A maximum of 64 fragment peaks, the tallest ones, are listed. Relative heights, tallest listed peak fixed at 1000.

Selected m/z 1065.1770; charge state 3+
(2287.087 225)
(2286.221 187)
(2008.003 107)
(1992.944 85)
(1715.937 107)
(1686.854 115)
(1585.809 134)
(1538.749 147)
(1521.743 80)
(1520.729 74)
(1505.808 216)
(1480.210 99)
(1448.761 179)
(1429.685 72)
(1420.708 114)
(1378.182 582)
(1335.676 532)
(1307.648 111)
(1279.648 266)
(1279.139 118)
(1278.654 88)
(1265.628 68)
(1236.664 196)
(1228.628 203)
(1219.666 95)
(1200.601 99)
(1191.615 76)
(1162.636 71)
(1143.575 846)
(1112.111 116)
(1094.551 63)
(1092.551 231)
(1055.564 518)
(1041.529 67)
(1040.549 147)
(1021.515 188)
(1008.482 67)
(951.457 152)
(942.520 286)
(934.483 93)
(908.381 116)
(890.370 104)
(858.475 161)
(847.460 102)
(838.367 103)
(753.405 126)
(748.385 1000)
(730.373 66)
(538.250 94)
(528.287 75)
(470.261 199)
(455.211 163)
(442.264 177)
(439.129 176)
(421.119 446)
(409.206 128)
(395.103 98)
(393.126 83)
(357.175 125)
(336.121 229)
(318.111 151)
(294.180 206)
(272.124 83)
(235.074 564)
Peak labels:
235.07  b2
272.12  b3-CH4SO
294.18  y2
318.11  b3-H2O
336.12  b3
357.18  internal-PTTG
409.21  y3
421.12  b4-H2O
439.13  b4
455.21  internal-PLED
470.26  internal-PTTGI
538.25  y4
730.37  y6-H2O
748.39  y6
847.46  y7
890.37  b9-H2O
908.38  b9
934.48  y8
1021.52  y9
1092.55  y10
1143.58  y21²⁺
1191.62  y11
1228.63  y23²⁺
1278.65  y12
1279.14  y24²⁺
1279.65  y24²⁺ isotope
1335.68  y13
1378.18  y26²⁺
1420.71  y27-H2O²⁺
1429.69  y27²⁺
1448.76  y14
1480.21  y28²⁺
1585.81  y15
1686.85  y16
Possible peptides:
1. SM(ox)TCPTTGIPEEMLTHIGSVASSVPLEDFK (prob. 99%)
Modifications: oxidation on M2
Elemental formula: C137H221N33O48S3
Error: +2.0 ppm
Backbone bonds with an ion: 20 of 29
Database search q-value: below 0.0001
Protein: 2-oxoglutarate dehydrogenase-like, mitochondrial (Ogdhl, E9Q7L0)
Position in protein: 607-636
Observed mass: 3192.509 Da
Stretches of unproven order: S1-M2, P5-T6, G8-I9, P10-L14, P25-L26, F29-K30

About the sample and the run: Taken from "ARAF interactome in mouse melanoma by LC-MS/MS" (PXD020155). Biological source: Mus musculus. Sample conditions: strain: NRAS-mutated mouse melanoma cells; material: cultured melanoma cells; medium: HAM F-12 with 10% fetal bovine serum; extract: anti-ARAF immunoprecipitation, on-bead tryptic digest. Protease used: trypsin. Peptides were fragmented with HCD and the spectra were recorded on Q Exactive HF-X.